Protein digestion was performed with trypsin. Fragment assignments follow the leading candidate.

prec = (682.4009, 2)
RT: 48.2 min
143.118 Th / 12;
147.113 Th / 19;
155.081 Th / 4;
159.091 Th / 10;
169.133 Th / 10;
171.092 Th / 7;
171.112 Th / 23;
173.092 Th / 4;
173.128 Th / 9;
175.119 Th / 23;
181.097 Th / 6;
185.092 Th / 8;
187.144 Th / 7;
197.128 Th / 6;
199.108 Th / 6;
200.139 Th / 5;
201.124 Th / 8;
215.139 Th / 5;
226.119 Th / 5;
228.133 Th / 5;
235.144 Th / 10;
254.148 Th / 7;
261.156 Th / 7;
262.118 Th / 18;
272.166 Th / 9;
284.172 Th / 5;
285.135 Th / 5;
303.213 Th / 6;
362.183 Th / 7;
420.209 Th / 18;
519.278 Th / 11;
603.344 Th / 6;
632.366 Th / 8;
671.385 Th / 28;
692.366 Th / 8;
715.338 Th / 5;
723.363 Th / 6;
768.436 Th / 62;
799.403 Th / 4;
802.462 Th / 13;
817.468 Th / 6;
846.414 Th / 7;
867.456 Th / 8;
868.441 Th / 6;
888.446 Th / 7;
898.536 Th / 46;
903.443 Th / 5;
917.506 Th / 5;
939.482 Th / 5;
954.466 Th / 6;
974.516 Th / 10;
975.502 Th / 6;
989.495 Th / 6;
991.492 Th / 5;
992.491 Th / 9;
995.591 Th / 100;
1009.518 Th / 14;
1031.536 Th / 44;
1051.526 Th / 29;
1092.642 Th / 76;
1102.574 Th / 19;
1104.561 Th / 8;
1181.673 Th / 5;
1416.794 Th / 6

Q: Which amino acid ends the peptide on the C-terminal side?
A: That is lysine (K).

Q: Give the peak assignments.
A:
147.113	y1 +K
261.156	y2 +N
898.536	y8
995.591	y9 +P
1092.642	y10 +P
171.112	b2 +VA
254.148	b3-18
143.118	a2

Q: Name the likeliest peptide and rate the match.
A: VATPPPSVLQLNK
Chance of being right: 99%
Could also be: none